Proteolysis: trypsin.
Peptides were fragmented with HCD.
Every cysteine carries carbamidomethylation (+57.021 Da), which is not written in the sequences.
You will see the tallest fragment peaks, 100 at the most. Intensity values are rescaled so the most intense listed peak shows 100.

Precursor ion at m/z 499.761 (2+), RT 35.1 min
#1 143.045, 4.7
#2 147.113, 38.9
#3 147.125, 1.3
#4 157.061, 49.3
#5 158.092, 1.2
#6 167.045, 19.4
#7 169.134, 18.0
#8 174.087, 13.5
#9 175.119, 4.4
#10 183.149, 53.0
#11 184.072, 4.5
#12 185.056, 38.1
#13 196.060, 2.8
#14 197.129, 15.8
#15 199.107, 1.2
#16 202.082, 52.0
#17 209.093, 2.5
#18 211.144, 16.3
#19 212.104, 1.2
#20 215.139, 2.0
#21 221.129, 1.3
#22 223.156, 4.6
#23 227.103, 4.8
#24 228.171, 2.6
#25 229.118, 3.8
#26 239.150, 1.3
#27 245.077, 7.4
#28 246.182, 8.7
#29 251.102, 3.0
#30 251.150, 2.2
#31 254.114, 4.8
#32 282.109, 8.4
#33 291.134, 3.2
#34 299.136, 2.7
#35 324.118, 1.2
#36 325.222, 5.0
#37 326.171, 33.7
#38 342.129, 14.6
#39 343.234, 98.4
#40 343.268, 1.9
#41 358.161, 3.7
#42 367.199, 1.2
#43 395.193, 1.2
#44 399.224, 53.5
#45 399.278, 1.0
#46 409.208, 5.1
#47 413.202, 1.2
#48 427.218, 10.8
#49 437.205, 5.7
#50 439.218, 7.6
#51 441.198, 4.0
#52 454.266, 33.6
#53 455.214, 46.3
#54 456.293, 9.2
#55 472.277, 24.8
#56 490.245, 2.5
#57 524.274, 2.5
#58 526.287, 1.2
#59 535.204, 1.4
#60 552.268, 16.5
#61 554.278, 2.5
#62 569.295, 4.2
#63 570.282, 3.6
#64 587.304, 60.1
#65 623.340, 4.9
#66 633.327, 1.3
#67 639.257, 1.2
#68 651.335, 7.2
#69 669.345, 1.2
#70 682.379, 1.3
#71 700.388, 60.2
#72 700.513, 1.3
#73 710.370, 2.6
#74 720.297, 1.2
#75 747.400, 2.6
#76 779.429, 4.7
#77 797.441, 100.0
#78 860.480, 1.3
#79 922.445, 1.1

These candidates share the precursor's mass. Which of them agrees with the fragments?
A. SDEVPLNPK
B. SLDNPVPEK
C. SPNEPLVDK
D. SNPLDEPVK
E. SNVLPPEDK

The answer is D. b and y ions that find a matching peak: 1 for A, 2 for B, 3 for C, 10 for D and 4 for E.

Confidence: confident, 99%
Peak identities:
y7+: 797.44
y3+: 343.23
y6+: 700.39
y5+: 587.30
y7++: 399.22
PL-CO internal: 183.15
b2+: 202.08
PLDE internal: 455.21
y1+: 147.11
b2-NH3+: 185.06
PLD internal: 326.17
y4-H2O+: 454.27
y4+: 472.28
PV-CO internal: 169.13
PLDEP internal: 552.27
PL internal: 211.14
PV internal: 197.13
DEP internal: 342.13
a2+: 174.09
y2+: 246.18
b3-NH3+: 282.11
DE internal: 245.08
PLDEPV internal: 651.34
y3-H2O+: 325.22
EP internal: 227.10
y7-H2O+: 779.43
b2-H2O+: 184.07
y5-H2O+: 569.30
DEPV internal: 441.20
LD internal: 229.12
LDE internal: 358.16
y5-NH3+: 570.28
b3+: 299.14
y2-H2O+: 228.17
EP-H2O internal: 209.09
y6-H2O+: 682.38
NP internal: 212.10
b6-NH3+: 639.26
DEP-H2O internal: 324.12
EP-CO internal: 199.11
b4-NH3+: 395.19